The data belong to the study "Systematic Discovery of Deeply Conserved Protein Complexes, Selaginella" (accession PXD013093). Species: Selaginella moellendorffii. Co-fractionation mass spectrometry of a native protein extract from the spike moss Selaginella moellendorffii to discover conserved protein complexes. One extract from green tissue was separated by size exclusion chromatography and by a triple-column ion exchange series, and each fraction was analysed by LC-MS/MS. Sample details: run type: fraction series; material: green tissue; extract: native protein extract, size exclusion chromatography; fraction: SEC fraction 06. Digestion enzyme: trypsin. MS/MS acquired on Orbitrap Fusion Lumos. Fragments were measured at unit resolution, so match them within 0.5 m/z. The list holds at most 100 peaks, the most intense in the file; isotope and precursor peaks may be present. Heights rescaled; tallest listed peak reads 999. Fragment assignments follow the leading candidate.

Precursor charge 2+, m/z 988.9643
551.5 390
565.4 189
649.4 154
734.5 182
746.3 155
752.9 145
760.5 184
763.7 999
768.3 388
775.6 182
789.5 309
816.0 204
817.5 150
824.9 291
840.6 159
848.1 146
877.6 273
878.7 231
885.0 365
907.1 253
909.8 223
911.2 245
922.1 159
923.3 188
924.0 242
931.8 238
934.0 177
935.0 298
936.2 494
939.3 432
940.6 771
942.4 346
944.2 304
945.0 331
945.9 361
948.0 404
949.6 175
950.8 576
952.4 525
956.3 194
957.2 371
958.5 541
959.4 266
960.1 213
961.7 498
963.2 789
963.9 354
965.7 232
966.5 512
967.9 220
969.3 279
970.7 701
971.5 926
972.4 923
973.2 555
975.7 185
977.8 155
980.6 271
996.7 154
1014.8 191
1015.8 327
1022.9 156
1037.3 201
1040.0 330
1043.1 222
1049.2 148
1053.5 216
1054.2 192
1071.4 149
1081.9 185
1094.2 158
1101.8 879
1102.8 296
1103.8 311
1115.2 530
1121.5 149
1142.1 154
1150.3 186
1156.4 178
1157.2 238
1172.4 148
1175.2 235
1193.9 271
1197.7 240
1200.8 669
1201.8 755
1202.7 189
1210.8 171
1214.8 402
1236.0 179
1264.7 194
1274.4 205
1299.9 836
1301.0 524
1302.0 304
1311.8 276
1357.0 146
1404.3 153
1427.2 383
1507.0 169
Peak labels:
y(5) 551.5
b(6) 565.4
y(6)-17 649.4
y(8) 877.6
y(10) 1101.8
y(10) 13C 1102.8
y(11) 1200.8
b(12) 1214.8
y(12) 1299.9
y(12) 13C 1301.0
b(13) 1311.8
Leading candidate: ASGDYAIVVSHNPDMGTSR
How sure: 95%
Alternative assignments: none
Chemical formula: C82H129N25O30S
Calculated monoisotopic mass: 1975.9058 Da
Share of listed intensity explained: 15%
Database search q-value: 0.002
Taxon: Selaginella moellendorffii
Measured neutral mass: 1975.914 Da
Stretches of unproven order: A1-A6, S10-H11, M15-R19